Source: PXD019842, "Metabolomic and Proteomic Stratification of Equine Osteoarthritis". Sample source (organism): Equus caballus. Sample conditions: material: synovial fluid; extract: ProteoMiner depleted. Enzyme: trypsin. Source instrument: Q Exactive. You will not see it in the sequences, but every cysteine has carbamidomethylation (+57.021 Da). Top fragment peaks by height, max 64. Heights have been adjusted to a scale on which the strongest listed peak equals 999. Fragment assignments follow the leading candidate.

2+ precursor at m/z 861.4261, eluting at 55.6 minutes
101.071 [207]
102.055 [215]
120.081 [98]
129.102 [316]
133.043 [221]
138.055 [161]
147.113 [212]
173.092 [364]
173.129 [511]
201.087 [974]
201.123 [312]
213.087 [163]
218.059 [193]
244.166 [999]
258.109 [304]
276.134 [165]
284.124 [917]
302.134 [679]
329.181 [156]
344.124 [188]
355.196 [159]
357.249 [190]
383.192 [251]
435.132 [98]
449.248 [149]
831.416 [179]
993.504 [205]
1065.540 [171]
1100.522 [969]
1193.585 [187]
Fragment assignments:
- 147.113: y1 +K
- 244.166: y2 +P
- 357.249: y3 +L
- 993.504: y8
- 1193.585: y10 +EA
- 201.087: b2 +AE
- 302.134: b3 +T
- 129.102: y1-H2O
- 284.124: b3-H2O
- 383.192: b4-H2O
- 173.092: a2
- 173.129: internal-TV-CO
- 201.123: internal-TV
- 258.109: internal-QE
- 276.134: internal-FQ
- 329.181: internal-TVQ
- 101.071: immonium Q
- 102.055: immonium E
- 120.081: immonium F
Ranking:
1. AETVQEATFQMELPK | high, 99%
Elemental formula: C75H120N18O26S
Theoretical neutral mass: 1720.8342 Da
Mass error: +2.0 ppm
Share of listed intensity explained: 73%
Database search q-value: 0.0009
Taxon: Equus caballus
Order not shown by the fragments: A1-E2, V4-Q5, E6-A7, T8-E12